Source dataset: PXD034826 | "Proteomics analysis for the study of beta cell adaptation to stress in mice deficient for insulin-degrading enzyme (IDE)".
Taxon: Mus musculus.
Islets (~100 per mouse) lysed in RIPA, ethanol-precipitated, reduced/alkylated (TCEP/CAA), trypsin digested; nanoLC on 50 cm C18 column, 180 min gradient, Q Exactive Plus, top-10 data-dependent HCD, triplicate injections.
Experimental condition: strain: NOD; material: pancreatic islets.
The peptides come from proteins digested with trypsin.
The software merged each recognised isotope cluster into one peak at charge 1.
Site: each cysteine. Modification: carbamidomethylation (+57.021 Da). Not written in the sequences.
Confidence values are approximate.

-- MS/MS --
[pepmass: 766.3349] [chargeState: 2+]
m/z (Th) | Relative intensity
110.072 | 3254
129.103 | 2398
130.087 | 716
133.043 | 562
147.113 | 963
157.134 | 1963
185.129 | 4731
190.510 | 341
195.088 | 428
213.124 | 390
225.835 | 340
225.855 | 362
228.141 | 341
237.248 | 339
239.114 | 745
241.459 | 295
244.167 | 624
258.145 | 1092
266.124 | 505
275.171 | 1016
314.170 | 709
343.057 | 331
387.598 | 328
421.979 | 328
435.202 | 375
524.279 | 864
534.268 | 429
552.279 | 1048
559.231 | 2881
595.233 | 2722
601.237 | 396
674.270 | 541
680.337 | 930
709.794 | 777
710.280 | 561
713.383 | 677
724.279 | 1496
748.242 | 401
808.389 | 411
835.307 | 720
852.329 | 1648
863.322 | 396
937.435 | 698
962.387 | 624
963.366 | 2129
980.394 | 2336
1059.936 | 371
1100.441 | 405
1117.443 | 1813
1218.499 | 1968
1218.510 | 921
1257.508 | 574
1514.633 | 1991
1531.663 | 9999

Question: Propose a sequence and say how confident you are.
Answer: LAETHQQECCQK
Conf.: high, 99%

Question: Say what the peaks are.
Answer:
110.07 immonium H
129.10 y1-H2O
130.09 y1-NH3
133.04 immonium C(cam)
147.11 y1
157.13 a2
185.13 b2
239.11 internal TH
258.15 y2-NH3
266.12 internal HQ
275.17 y2
314.17 b3
435.20 y3
524.28 a5
534.27 b5-H2O
552.28 b5
559.23 y8++
595.23 y4
601.24 y9-NH3++
674.27 y10++
680.34 b6
709.79 y11++
724.28 y5
808.39 b7
835.31 y6-NH3
852.33 y6
937.44 b8
962.39 y7-H2O
963.37 y7-NH3
980.39 y7
1100.44 y8-NH3
1117.44 y8
1218.50 y9
1257.51 b10
1531.66 parent

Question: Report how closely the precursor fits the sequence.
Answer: Calculated m/z: 766.3350; error: -0.2 ppm.

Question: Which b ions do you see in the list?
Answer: b2, b3, b5, b6, b7, b8 and b10.